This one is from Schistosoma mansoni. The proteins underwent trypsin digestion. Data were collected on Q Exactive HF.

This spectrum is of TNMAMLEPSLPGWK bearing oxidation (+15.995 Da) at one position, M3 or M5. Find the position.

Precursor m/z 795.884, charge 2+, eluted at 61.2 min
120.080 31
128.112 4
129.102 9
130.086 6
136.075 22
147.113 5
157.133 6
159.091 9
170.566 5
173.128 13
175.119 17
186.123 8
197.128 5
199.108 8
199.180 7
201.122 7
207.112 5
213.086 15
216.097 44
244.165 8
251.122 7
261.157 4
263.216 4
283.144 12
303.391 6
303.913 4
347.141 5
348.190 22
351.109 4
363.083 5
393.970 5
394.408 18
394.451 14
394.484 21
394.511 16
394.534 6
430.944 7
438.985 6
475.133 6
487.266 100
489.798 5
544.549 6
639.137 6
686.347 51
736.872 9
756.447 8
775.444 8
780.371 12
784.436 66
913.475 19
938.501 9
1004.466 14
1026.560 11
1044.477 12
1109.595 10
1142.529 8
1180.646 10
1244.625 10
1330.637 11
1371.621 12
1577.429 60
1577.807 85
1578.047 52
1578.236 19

b3 at 347.141 and y11 at 1244.625 will fit M5 but will not fit M3. The answer is M5, corresponding to TNMAM[+15.9949]LEPSLPGWK.

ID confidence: 99%
Ions assigned:
- y4, 487.266
- y7, 784.436
- b2, 216.097
- y8, 913.475
- y9, 1026.560
- y11, 1244.625
- y10-CH4SO, 1109.595
- W immonium, 159.091
- y1-H2O, 129.102
- y1-NH3, 130.086
- y1, 147.113
- b3, 347.141